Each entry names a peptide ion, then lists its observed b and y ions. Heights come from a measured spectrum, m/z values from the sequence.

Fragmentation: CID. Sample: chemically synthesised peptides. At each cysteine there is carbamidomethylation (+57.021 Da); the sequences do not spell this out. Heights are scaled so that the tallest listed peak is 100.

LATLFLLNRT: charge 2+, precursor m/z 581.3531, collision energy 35
{276.167, 3%} "y2"
{286.176, 3%} "b3"
{390.210, 20%} "y3"
{399.260, 5%} "b4"
{489.293, 4%} "y8++"
{503.294, 19%} "y4"
{521.824, 100%} "b9++"
{524.811, 2%} "y9++"
{546.329, 7%} "b5"
{616.378, 11%} "y5"
{659.413, 9%} "b6"
{763.446, 16%} "y6"
{772.497, 8%} "b7"
{876.530, 3%} "y7"
{886.540, 2%} "b8"
{977.578, 5%} "y8"
{1042.641, 2%} "b9"

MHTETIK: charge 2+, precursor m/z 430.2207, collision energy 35
{147.113, 5%} "y1"
{269.107, 67%} "b2"
{357.168, 3%} "b6++"
{361.245, 5%} "y3"
{364.701, 59%} "y6++"
{370.154, 5%} "b3"
{490.287, 5%} "y4"
{499.197, 3%} "b4"
{591.335, 100%} "y5"
{600.245, 3%} "b5"
{713.329, 8%} "b6"
{728.394, 21%} "y6"

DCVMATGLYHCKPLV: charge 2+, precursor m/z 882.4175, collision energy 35
{276.065, 7%} "b2"
{328.223, 31%} "y3"
{375.133, 19%} "b3"
{456.318, 12%} "y4"
{458.739, 2%} "y7++"
{506.174, 9%} "b4"
{515.281, 2%} "y8++"
{543.792, 3%} "y9++"
{577.211, 10%} "b5"
{594.316, 2%} "y10++"
{616.349, 29%} "y5"
{629.834, 7%} "y11++"
{654.762, 1%} "b11++"
{678.259, 72%} "b6"
{695.354, 21%} "y12++"
{718.810, 7%} "b12++"
{735.280, 11%} "b7"
{744.889, 20%} "y13++"
{753.408, 44%} "y6"
{767.336, 23%} "b13++"
{823.878, 38%} "b14++"
{824.904, 61%} "y14++"
{848.364, 15%} "b8"
{916.471, 43%} "y7"
{1011.427, 11%} "b9"
{1029.555, 13%} "y8"
{1086.576, 51%} "y9"
{1148.486, 36%} "b10"
{1187.624, 53%} "y10"
{1258.661, 35%} "y11"
{1308.517, 18%} "b11"
{1389.702, 20%} "y12"
{1436.612, 100%} "b12"
{1488.770, 5%} "y13"

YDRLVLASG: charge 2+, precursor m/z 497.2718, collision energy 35
{163.071, 22%} "y2"
{234.108, 12%} "y3"
{279.098, 2%} "b2"
{347.193, 16%} "y4"
{380.721, 1%} "b6++"
{415.740, 3%} "y8++"
{416.240, 17%} "b7++"
{435.199, 2%} "b3"
{446.261, 48%} "y5"
{459.756, 100%} "b8++"
{548.283, 4%} "b4"
{647.351, 45%} "b5"
{715.446, 3%} "y7"
{760.435, 45%} "b6"
{830.473, 1%} "y8"
{831.472, 97%} "b7"

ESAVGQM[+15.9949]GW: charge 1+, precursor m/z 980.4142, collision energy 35
{409.154, 29%} "y3"
{444.209, 1%} "b5"
{537.213, 14%} "y4"
{572.267, 12%} "b6"
{594.234, 100%} "y5"
{693.302, 78%} "y6"
{719.303, 27%} "b7"
{764.340, 60%} "y7"
{776.324, 16%} "b8"
{851.372, 3%} "y8"

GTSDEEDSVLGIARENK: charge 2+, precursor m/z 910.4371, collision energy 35
{261.156, 2%} "y2"
{361.135, 1%} "b4"
{390.198, 2%} "y3"
{490.178, 4%} "b5"
{543.817, 7%} "y10++"
{546.299, 14%} "y4"
{601.330, 10%} "y11++"
{617.337, 55%} "y5"
{619.221, 4%} "b6"
{665.852, 10%} "y12++"
{730.421, 72%} "y6"
{734.247, 18%} "b7"
{787.442, 100%} "y7"
{821.280, 5%} "b8"
{831.402, 27%} "y15++"
{837.384, 4%} "b16++"
{881.926, 4%} "y16++"
{900.526, 55%} "y8"
{920.348, 4%} "b9"
{999.595, 16%} "y9"
{1033.432, 6%} "b10"
{1086.627, 85%} "y10"
{1090.453, 4%} "b11"
{1201.654, 22%} "y11"
{1203.538, 8%} "b12"
{1274.575, 3%} "b13"
{1330.696, 12%} "y12"
{1430.676, 11%} "b14"
{1459.739, 3%} "y13"
{1559.718, 20%} "b15"
{1673.761, 6%} "b16"

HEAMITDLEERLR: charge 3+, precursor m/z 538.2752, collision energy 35
{175.119, 2%} "y1"
{222.656, 3%} "y3++"
{267.109, 11%} "b2"
{287.177, 9%} "y4++"
{288.203, 1%} "y2"
{338.146, 2%} "b3"
{399.676, 1%} "b7++"
{408.240, 34%} "y6++"
{444.304, 2%} "y3"
{469.186, 2%} "b4"
{516.278, 4%} "y8++"
{520.740, 5%} "b9++"
{573.347, 5%} "y4"
{582.270, 3%} "b5"
{638.340, 14%} "y10++"
{663.311, 2%} "b11++"
{673.858, 100%} "y11++"
{719.853, 4%} "b12++"
{738.380, 66%} "y12++"
{798.345, 13%} "b7"
{815.473, 3%} "y6"
{1040.472, 1%} "b9"